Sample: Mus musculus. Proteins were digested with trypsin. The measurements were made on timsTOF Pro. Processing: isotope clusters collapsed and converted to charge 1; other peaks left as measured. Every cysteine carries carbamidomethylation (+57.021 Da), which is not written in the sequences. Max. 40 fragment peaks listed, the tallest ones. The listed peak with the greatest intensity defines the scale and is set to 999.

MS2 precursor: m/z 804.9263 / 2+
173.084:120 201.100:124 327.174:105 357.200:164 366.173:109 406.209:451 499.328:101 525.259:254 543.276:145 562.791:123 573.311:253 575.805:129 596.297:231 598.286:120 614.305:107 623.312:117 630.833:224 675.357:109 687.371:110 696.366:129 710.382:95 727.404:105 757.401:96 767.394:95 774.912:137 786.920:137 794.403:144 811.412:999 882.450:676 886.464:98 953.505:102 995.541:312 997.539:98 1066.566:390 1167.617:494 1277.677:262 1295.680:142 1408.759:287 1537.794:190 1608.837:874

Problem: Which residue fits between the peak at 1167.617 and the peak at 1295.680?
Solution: Gap 128.063: glutamine (Q), residue mass 128.059.

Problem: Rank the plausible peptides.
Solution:
1. AELQTALAHTQQAAR (firm)

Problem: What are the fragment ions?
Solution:
* 811.412 = y7
* 1608.837 = precursor
* 882.450 = y8
* 1167.617 = y11
* 406.209 = y7(2+)
* 1066.566 = y10
* 995.541 = y9
* 1408.759 = y13
* 1277.677 = y12-H2O
* 525.259 = b5-H2O
* 573.311 = y5
* 596.297 = b6-H2O
* 1537.794 = y14
* 543.276 = b5
* 794.403 = y7-NH3
* 1295.680 = y12
* 696.366 = y13-NH3(2+)
* 575.805 = y11-NH3(2+)
* 614.305 = b6
* 727.404 = b7
* 710.382 = b7-NH3

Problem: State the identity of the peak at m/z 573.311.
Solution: The ion y5 accounts for m/z 573.311: the last 5 residues (QQAAR), charge 1+.

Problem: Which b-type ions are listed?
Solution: b5, b6 and b7.

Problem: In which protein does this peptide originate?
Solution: Golgin subfamily A member 2 (Golga2, Q921M4), residues 231 to 245.

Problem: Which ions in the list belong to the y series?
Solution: y5, y7, y8, y9, y10, y11, y12, y13 and y14.